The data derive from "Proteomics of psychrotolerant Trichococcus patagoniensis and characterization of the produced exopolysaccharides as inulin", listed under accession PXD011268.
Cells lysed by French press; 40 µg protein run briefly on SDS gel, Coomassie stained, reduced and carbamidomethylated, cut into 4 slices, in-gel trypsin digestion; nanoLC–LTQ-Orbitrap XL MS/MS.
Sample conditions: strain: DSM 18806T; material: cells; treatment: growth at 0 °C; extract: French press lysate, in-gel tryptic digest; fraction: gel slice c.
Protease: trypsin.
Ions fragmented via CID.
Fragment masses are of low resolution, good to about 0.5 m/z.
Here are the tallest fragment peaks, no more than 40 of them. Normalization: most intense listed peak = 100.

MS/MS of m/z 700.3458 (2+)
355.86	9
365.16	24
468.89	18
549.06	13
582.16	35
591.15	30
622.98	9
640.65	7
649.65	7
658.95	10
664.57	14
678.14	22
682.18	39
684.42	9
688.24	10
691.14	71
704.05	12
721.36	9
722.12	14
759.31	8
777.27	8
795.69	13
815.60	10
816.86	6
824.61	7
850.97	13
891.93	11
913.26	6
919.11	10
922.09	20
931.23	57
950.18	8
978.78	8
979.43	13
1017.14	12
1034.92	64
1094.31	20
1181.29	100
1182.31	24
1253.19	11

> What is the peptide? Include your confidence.
AFSDSDVEALFAK (99%)

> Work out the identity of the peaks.
y(3) at 365.16, y(5) at 549.06, y(11)-H2O^2 at 582.16, y(11)^2 at 591.15, b(6) at 622.98, y(12)^2 at 664.57, y(6) at 678.14, precursor-H2O^2 at 691.14, b(7)-H2O at 704.05, b(7) at 722.12, y(7)-H2O at 759.31, y(7) at 777.27, b(8) at 850.97, b(9) at 922.09, y(9) at 979.43, b(10)-H2O at 1017.14, y(10) at 1094.31, y(11) at 1181.29, b(12) at 1253.19